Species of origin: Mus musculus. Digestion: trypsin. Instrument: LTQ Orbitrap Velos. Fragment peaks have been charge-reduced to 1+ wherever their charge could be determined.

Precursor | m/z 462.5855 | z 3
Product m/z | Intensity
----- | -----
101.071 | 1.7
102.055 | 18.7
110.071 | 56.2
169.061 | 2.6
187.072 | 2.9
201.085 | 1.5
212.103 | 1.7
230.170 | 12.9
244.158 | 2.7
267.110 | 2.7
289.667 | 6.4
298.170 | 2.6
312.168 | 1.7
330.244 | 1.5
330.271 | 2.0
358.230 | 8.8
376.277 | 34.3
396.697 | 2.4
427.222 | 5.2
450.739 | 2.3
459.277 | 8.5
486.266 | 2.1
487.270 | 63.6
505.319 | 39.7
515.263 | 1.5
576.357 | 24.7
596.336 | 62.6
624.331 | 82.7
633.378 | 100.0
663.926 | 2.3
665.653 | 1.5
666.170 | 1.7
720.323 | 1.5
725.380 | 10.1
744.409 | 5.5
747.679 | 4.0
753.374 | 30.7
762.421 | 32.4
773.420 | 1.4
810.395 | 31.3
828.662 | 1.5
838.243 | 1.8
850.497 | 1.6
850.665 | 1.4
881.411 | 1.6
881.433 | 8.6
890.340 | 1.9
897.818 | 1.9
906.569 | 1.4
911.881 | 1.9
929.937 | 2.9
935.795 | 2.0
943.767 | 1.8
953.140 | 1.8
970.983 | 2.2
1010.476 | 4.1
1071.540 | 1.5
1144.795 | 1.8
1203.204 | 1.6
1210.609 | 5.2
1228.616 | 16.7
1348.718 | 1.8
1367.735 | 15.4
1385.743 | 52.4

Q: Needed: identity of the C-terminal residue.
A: That is lysine (K).

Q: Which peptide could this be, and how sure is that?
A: [TMT6plex]-QEHEGAEK[TMT6plex]
P(correct): 99%
Other possibilities: -

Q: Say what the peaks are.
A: 101.071 (imm(Q)), 102.055 (imm(E)), 110.071 (imm(H)), 169.061 (internal EG-18), 187.072 (internal EG), 201.085 (internal AE), 230.170 (tag ion), 244.158 (y2-18^2), 267.110 (internal EH), 358.230 (b1), 376.277 (y1), 396.697 (b5-18^2), 459.277 (a2), 487.270 (b2), 505.319 (y2), 576.357 (y3), 596.336 (a3), 624.331 (b3), 633.378 (y4), 725.380 (a4), 744.409 (y5-18), 753.374 (b4), 762.421 (y5), 810.395 (b5), 881.433 (b6), 1010.476 (b7), 1385.743 (p)